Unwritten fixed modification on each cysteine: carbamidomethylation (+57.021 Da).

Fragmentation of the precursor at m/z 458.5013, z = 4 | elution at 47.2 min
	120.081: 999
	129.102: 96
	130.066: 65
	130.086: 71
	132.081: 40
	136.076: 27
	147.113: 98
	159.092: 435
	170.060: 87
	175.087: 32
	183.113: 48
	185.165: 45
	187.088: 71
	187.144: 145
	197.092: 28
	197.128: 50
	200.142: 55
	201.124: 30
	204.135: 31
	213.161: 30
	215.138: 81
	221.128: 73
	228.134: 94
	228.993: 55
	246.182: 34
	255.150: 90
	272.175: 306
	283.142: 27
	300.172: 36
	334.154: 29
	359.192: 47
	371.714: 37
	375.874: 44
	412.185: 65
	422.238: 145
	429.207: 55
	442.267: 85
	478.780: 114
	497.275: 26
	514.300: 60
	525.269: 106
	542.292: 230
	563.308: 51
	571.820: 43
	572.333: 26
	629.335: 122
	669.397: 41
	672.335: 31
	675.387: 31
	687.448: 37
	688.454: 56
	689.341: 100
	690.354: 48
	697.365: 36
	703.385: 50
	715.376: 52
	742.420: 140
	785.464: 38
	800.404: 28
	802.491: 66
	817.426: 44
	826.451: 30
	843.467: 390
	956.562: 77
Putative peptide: KEGNLFWITLNRPDK
Confidence in the match: 0.99
Other contenders: nothing close
Calculated mass: 1829.9788 Da | Error: -1.5 ppm | Bond coverage: 9 of 14 | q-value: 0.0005 | Neutral mass: 1829.976 Da | Order taken from the database: K1-N4, N11-R12, P13-D14
Labelled peaks: 120.081 = immonium F; 129.102 = y1-H2O; 130.086 = y1-NH3; 147.113 = y1; 159.092 = immonium W; 187.144 = IT-CO internal; 197.128 = IT-H2O internal; 215.138 = IT internal; 228.134 = NL internal; 272.175 = WI-CO internal; 300.172 = WI internal; 334.154 = FW internal; 359.192 = y3; 371.714 = y6²⁺; 412.185 = b4-NH3; 422.238 = y7²⁺; 429.207 = b4; 442.267 = ITLN internal; 478.780 = y8²⁺; 514.300 = a5; 525.269 = b5-NH3; 542.292 = b5; 563.308 = y9-NH3²⁺; 571.820 = y9²⁺; 629.335 = y5; 672.335 = b6-NH3; 742.420 = y6; 843.467 = y7

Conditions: Sample details: organism: Metallosphaera javensis and Candidatus Micrarchaeota ARM-1; material: whole cells; treatment: co-culture with symbiont ARM-1. Digestion: trypsin. The instrument was Orbitrap Exploris 480, and the fragmentation method was HCD.